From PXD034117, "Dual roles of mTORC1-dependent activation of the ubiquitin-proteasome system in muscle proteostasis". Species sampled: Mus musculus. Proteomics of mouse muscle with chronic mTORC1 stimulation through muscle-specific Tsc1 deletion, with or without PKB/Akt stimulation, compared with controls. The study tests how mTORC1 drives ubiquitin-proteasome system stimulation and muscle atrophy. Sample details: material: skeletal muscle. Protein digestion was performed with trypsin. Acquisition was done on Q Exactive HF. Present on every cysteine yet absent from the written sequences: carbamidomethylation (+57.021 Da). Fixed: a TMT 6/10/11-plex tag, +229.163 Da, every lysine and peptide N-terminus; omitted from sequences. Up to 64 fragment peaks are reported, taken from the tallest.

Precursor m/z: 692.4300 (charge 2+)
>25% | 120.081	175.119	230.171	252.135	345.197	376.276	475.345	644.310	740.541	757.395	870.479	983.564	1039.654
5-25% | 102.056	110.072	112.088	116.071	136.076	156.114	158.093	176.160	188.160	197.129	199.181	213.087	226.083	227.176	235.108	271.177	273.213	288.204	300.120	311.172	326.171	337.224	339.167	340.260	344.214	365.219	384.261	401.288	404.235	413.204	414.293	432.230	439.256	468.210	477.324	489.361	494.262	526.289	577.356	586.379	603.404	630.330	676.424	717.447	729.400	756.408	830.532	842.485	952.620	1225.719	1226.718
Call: DSPDLLLLLR (prob. 99%)
PTMs: only the fixed ones
Monoisotopic mass: 1382.8336 Da
Cleavages seen: 8 of 9
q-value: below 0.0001
Organism: Mus musculus
Neutral mass: 1382.845 Da
Order not fixed by the main ion series: P3-D4
Fragment annotation:
mz,ion
175.119,y1
288.204,y2
401.288,y3
740.541,y6
952.620,y8
1039.654,y9
345.197,b1
432.230,b2
644.310,b4
757.395,b5
870.479,b6
983.564,b7
158.093,y1-NH3
271.177,y2-NH3
384.261,y3-NH3
404.235,a2
729.400,a5
842.485,a6
199.181,LL-CO internal
213.087,PD internal
227.176,LL internal
300.120,SPD internal
326.171,PDL internal
340.260,LLL internal
413.204,SPDL internal
439.256,PDLL internal
112.088,immonium R-NH3
230.171,intact tag